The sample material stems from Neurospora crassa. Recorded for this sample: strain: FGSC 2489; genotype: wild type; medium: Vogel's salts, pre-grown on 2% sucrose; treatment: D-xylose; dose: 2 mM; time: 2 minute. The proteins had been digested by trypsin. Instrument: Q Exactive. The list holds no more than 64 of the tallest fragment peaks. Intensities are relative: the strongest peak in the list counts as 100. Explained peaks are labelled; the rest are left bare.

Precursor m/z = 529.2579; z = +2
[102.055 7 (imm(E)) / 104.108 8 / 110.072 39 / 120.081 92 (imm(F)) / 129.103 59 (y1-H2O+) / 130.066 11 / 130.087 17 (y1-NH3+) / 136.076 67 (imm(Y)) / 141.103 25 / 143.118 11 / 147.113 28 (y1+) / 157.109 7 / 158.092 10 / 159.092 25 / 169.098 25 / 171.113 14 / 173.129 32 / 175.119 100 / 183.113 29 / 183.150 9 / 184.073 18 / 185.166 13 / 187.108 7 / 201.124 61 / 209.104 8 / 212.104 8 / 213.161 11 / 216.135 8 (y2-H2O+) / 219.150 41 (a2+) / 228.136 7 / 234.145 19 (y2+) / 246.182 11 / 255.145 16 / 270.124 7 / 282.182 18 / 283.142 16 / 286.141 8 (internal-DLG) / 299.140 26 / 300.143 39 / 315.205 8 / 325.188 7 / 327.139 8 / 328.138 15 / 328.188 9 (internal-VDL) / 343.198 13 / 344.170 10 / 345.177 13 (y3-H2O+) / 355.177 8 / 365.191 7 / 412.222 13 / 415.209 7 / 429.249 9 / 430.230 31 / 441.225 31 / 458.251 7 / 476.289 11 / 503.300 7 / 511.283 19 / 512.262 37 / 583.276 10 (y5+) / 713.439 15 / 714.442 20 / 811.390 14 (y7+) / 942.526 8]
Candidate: FVDLGYESK 90%
Mods: none
Precursor mass error: -10.9 ppm
Bonds covered: 4 of 8
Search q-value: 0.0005
Protein's organism: Neurospora crassa
Neutral mass: 1056.501 Da